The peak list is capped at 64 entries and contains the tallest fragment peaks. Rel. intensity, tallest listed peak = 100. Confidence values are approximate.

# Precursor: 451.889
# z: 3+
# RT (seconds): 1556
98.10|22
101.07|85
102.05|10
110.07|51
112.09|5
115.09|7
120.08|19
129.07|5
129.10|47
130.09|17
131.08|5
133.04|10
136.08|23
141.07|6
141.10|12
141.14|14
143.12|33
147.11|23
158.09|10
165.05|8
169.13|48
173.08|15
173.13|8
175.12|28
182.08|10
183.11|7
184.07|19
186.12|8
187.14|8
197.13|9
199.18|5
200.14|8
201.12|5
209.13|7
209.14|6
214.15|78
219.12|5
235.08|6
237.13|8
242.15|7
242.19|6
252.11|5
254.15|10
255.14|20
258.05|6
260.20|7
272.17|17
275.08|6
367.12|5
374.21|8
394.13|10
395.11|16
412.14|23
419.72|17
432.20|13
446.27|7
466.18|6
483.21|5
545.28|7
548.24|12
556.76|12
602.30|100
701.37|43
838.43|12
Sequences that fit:
#1 (+57.02)-AIC(+57.02)NHVGLC(+57.02)PR 85%
Modified residues: carbamidomethylation on the N-terminus, carbamidomethylation on C3 and carbamidomethylation on C9 | Molecular formula: C55H92N20O16S2 | Monoisotopic mass: 1352.6442 Da | Intensity explained: 54% | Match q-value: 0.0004 | Observed mass: 1352.645 Da | Order not fixed by the main ion series: C3-N4
Fragment ions: {"y1": 175.12, "y2": 272.17, "y3": 432.20, "y4": 545.28, "y5": 602.30, "y6": 701.37, "y7": 838.43, "y7²⁺": 419.72, "y9²⁺": 556.76, "b1": 129.07, "b2": 242.15, "y1-NH3": 158.09, "y2-NH3": 255.14, "y9-NH3²⁺": 548.24, "a1": 101.07, "a2": 214.15, "internal-HV-CO": 209.14, "internal-HV": 237.13, "internal-NH": 252.11, "internal-C(+57.02)N": 275.08, "internal-C(+57.02)NH": 412.14, "H immonium": 110.07, "R-NH3 immonium": 112.09, "C(cam) immonium": 133.04}

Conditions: Cleaved with trypsin. Peptide fragmentation: HCD.